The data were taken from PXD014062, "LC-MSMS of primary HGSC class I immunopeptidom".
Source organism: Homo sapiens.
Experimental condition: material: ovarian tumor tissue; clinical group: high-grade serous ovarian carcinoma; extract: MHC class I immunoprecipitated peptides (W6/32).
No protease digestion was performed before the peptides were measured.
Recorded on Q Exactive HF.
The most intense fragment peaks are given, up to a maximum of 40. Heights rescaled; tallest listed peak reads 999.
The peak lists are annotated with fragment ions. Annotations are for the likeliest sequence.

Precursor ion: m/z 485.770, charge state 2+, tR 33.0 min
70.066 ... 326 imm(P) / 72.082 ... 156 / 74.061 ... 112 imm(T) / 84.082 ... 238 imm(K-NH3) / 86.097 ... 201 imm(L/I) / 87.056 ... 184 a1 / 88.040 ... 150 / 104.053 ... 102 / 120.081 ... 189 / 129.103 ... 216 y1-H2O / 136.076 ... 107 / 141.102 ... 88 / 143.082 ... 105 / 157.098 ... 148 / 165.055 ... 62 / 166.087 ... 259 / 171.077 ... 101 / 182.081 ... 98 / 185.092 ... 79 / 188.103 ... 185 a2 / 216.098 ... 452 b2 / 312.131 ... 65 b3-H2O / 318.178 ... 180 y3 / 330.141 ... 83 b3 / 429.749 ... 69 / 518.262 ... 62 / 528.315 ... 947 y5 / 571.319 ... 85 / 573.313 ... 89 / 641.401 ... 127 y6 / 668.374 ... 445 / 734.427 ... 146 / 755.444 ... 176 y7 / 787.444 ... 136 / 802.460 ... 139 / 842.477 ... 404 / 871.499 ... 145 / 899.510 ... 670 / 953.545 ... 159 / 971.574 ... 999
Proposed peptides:
- NTNIPIGNK (almost certain)
Elemental formula: C41H71N13O14; Theoretical neutral mass: 969.5243 Da; Bonds covered: 4 of 8; Protein match: Ubiquitin carboxyl-terminal hydrolase 34 (USP34, Q70CQ2); Protein positions: 493-501; Protein's organism: Homo sapiens; Order taken from the database: N1-T2, P5-I6, G7-K9
Another precursor seems to contribute: APKRPPSAF, 2+, precursor 485.78. Ions: y1 166.087, y5 518.262, b7 734.427, y7 802.460, y8 899.510